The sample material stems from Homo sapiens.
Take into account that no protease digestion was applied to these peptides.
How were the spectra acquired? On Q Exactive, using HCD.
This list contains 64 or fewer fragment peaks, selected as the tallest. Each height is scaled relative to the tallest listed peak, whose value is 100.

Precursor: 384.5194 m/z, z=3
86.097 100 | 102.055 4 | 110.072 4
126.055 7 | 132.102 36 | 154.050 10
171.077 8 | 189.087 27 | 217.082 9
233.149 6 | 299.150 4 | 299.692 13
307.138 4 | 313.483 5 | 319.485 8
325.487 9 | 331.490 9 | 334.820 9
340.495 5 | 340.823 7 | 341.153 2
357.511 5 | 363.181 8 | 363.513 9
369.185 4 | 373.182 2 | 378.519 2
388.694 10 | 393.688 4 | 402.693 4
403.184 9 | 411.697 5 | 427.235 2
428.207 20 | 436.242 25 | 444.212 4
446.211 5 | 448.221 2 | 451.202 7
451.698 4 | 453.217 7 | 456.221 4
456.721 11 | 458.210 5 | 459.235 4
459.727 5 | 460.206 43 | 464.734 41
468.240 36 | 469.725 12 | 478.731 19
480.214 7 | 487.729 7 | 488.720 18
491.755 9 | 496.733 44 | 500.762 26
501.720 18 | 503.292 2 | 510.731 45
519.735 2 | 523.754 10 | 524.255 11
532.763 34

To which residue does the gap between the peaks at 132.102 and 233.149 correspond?
The gap is 101.047, which matches threonine (T), residue mass 101.048.

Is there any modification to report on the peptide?
Yes, it is modified: oxidation on M5.

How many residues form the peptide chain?
Residue count: 9.

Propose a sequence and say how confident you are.
SEREM(+15.99)RNTL
Match probability: 0.99

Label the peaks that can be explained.
y(1) 132.10
y(2) 233.15
y(4) 503.29
y(7)^2 468.24
y(8)^2 532.76
b(2) 217.08
b(3) 373.18
b(6)^2 403.18
b(7)^2 460.21
b(8)^2 510.73
y(7)-64^2 436.24
y(7)-18^2 459.24
y(7)-17^2 459.73
y(8)-64^2 500.76
y(8)-18^2 523.75
b(7)-18^2 451.20
b(7)-17^2 451.70
b(8)-18^2 501.72
a(2) 189.09
prec-18^3 378.52
immonium L/I 86.10
immonium E 102.06
y(8)-18^2 M+1 524.26

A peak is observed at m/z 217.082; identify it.
At m/z 217.082 the ion is b(2), which denotes the first 2 residues (SE), charge 1+.

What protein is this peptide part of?
Structural maintenance of chromosomes protein 4 (SMC4, Q9NTJ3), residues 810 to 818.